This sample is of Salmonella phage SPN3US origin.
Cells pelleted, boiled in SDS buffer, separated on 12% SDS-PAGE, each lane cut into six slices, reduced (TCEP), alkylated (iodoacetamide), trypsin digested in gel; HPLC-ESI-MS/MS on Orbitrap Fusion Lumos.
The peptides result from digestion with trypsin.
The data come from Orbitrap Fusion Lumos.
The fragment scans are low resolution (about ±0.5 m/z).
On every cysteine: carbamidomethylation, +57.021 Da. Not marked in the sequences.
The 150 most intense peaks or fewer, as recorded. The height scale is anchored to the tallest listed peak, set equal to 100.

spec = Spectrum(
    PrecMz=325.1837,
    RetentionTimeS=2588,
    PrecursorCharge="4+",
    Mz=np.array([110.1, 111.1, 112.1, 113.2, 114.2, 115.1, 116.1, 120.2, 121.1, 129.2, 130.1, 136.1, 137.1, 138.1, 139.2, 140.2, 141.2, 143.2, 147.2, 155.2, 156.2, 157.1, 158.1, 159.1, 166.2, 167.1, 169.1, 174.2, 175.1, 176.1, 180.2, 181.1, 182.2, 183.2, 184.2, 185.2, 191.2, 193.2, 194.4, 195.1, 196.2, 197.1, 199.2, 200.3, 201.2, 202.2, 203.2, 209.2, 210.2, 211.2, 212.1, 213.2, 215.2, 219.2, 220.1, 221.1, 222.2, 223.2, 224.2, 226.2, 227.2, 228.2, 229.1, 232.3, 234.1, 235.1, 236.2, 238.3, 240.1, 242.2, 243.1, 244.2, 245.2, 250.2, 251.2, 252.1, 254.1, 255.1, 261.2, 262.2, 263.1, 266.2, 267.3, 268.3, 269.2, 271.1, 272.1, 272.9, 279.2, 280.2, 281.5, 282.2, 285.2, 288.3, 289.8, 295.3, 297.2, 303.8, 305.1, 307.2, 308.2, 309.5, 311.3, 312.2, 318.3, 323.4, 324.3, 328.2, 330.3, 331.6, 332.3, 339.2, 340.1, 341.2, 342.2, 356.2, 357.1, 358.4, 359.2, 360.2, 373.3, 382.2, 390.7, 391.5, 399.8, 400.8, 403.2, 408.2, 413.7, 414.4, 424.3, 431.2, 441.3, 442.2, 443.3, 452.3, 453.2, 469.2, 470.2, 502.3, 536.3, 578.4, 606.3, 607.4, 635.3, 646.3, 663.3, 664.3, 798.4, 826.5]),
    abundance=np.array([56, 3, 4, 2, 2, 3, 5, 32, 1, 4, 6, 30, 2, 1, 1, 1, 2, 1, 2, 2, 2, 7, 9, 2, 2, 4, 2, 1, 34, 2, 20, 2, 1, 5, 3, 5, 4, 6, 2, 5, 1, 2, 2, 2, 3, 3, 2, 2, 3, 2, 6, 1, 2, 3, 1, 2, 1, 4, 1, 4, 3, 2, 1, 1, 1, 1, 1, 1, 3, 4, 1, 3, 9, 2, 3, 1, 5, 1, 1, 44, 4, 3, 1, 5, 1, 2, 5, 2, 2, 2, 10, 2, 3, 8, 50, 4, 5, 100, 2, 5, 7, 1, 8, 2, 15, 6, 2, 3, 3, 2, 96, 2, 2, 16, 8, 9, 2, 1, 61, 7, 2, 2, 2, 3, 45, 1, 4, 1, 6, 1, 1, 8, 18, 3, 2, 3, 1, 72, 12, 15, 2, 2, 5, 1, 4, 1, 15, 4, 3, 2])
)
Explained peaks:
- 175.1: y1
- 262.2: y2
- 359.2: y3
- 180.2: y3++
- 635.3: y5
- 318.3: y5++
- 285.2: b2
- 356.2: b3
- 469.2: b4
- 606.3: b5
- 303.8: b5++
- 663.3: b6
- 332.3: b6++
- 158.1: y1-NH3
- 244.2: y2-H2O
- 245.2: y2-NH3
- 341.2: y3-H2O
- 452.3: b4-NH3
- 328.2: a3
- 441.3: a4
- 110.1: immonium H
- 136.1: immonium Y
- 357.1: b3 isotope
- 360.2: y3 isotope
- 453.2: b4-NH3 isotope
- 607.4: b5 isotope
- 664.3: b6 isotope
Hits:
* RQALHGYLPSR, high, 99%
Mods: none
Chemical formula: C57H92N20O15
Monoisotopic mass: 1296.7051 Da
Precursor error: +0.5 ppm
Explained intensity: 57%
Bonds covered: 8 of 10
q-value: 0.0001
Neutral mass: 1296.706 Da
Stretches of unproven order: R1-Q2, Y7-L8